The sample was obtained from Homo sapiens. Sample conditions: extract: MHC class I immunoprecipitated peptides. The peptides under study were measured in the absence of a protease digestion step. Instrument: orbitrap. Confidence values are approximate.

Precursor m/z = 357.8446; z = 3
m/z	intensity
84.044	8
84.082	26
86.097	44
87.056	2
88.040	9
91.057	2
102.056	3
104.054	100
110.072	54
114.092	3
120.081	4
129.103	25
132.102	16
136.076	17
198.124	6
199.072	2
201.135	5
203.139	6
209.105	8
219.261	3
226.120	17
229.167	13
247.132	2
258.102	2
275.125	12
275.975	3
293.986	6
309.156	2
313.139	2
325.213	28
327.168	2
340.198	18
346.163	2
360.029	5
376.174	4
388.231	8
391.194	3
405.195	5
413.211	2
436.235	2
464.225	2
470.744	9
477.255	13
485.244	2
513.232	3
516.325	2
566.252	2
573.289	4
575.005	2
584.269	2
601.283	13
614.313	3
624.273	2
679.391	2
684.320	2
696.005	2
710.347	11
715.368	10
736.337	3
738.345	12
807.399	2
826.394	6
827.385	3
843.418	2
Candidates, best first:
1) MPQTHHHAL [99%]
PTMs: none | Calculated monoisotopic mass: 1070.5080 Da | Precursor mass error: +3.7 ppm | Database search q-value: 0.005 | Organism: Homo sapiens | Residues whose order the peaks leave open: none
Fragment matches: 84.044 imm. Q-NH3, 86.097 imm. L/I, 104.054 imm. M, 110.072 imm. H, 114.092 y1-H2O, 132.102 y1, 198.124 internal-PQ-CO, 203.139 y2, 209.105 internal-HA, 226.120 internal-PQ, 247.132 internal-HH-CO, 275.125 internal-HH, 309.156 internal-PQT-H2O, 327.168 internal-PQT, 340.198 y3, 346.163 internal-HHA, 376.174 internal-THH, 413.211 y7-H2O^2, 464.225 internal-PQTH, 470.744 y8^2, 477.255 y4, 513.232 internal-THHH, 601.283 internal-PQTHH, 614.313 y5, 715.368 y6, 738.345 internal-PQTHHH, 826.394 y7-NH3, 843.418 y7